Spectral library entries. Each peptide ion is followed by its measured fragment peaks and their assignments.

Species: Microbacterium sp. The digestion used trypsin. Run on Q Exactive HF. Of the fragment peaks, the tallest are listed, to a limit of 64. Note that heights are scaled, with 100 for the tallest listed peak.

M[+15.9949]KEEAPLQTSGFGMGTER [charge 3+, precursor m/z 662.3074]
"650.294","100" = y6
"854.385","95" = y8
"175.119","73" = y1
"941.413","67" = y9
"1042.469","64" = y10
"605.258","62" = b5
"815.400","59" = b7
"797.368","33" = y7
"462.231","26" = y4
"211.145","21" = internal-PL
Match confidence: 0.99

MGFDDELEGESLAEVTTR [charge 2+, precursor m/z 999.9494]
"1063.547","100"
"1192.587","98"
"1062.553","97" = y10
"1305.675","78"
"876.483","70" = y8
"1191.585","63" = y11
"1304.680","32" = y12
"377.215","30" = y3
"1434.727","27"
"175.119","22" = y1
"476.288","22" = y4
"676.366","21" = y6
"605.324","19" = y5
"245.077","18" = internal-DE
"237.946","16"
Match confidence: 0.99

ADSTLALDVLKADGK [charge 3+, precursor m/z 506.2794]
"141.066","100"
"187.072","68" = b2
"204.135","67" = y2
"159.077","53" = a2
"157.134","46" = internal-LA-CO
"845.474","45" = y8
"129.103","43" = y1-H2O
"185.128","35" = internal-LA
"187.145","32" = internal-TL-CO
"631.378","30" = y6
"958.561","29" = y9
"1029.594","28" = y10
"284.161","27" = internal-STL-H2O
"518.294","24" = y5
"300.156","24" = internal-ALD
"730.445","23" = y7
"390.198","19" = y4
"115.087","16"
"189.087","14" = internal-ST
"328.189","13" = internal-LDV
"215.139","13" = internal-TL
"143.081","13"
"161.092","13" = internal-ST-CO
"286.103","12"
"171.077","12" = internal-ST-H2O
"373.208","12" = internal-STLA
"339.131","12"
"826.467","12"
"302.171","11" = internal-STL
"311.135","11"
"116.071","11"
"357.140","10" = b4-H2O
"187.107","9" = y2-NH3
"130.086","9" = y1-NH3
"399.224","8" = internal-ALDV
"268.093","8"
"642.341","8"
"242.187","8" = internal-LK
"527.316","8"
"147.113","8" = y1
"256.092","8" = b3-H2O
"274.104","7" = b3
"186.124","7" = y2-H2O
"229.118","7" = internal-LD
"315.166","5" = internal-KAD
"125.071","4"
"755.430","4"
"319.161","4" = y3
"329.146","4"
"940.547","4" = y9-H2O
"238.155","4"
"428.250","4" = internal-LKAD
"512.310","4"
"110.072","3"
"268.166","3" = internal-TLA-H2O
"337.187","3"
"203.066","3" = internal-DS
"355.198","3"
"175.073","3" = internal-DS-CO
"413.239","3" = internal-LALD
"136.076","3"
"939.561","3"
"286.177","3" = internal-TLA
"1142.679","3" = y11
Match confidence: 0.99

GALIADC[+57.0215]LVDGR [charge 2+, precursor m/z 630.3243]
"905.409","100" = y8
"242.150","81" = b3
"232.141","62" = y2
"834.382","50" = y7
"175.119","46" = y1
"197.129","34"
"1018.504","31" = y9
"129.102","16"
"719.352","15" = y6
"136.076","14"
"159.113","13"
"199.180","13"
"120.081","13"
"186.124","12"
"325.186","11"
"973.812","11"
"214.100","11"
"185.128","10" = internal-AL
"347.166","10" = y3
"159.092","10"
Match confidence: 0.99